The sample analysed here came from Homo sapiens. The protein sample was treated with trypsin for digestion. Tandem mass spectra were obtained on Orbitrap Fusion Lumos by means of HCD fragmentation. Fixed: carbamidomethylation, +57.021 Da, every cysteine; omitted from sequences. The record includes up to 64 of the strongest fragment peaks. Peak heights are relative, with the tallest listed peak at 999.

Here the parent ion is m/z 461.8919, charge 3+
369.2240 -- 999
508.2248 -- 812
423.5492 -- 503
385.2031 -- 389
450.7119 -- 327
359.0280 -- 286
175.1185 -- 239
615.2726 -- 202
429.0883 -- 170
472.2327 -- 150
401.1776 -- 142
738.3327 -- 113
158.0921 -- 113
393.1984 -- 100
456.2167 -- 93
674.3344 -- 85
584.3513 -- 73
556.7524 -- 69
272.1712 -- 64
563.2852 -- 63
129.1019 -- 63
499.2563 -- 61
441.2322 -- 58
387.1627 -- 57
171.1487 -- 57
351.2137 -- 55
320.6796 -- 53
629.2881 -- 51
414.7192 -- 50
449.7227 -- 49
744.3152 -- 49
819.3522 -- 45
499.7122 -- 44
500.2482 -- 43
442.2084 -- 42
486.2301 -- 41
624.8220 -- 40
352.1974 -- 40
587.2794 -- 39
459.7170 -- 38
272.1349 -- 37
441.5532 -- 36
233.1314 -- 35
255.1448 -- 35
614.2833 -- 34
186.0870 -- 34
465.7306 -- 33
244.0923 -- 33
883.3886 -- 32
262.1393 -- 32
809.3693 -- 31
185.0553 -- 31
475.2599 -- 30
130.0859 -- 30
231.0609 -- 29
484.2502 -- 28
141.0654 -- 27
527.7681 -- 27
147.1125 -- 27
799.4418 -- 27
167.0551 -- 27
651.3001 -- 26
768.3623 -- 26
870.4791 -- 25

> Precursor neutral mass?
It is 1382.654 Da, since (m/z − 1.00728) × 3 gives that value.

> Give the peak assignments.
175.1185 is y1, 272.1712 is y2, 369.2240 is y3, 484.2502 is y4, 320.6796 is y5++, 385.2031 is y6++, 449.7227 is y7++, 499.2563 is y8++, 423.5492 is y10+++, 231.0609 is b2, 387.1627 is b3, 486.2301 is b4, 615.2726 is b5, 744.3152 is b6, 450.7119 is b7++, 508.2248 is b8++, 556.7524 is b9++, 158.0921 is y1-NH3, 255.1448 is y2-NH3, 351.2137 is y3-H2O, 352.1974 is y3-NH3, 883.3886 is b7-NH3, 499.7122 is b8-NH3++, 587.2794 is a5, 456.2167 is parent-NH3+++, 272.1349 is internal-DR, 401.1776 is internal-ERD, 500.2482 is internal-DRVE

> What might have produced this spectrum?
DDRVEERDPPR
Chance of being right: 99%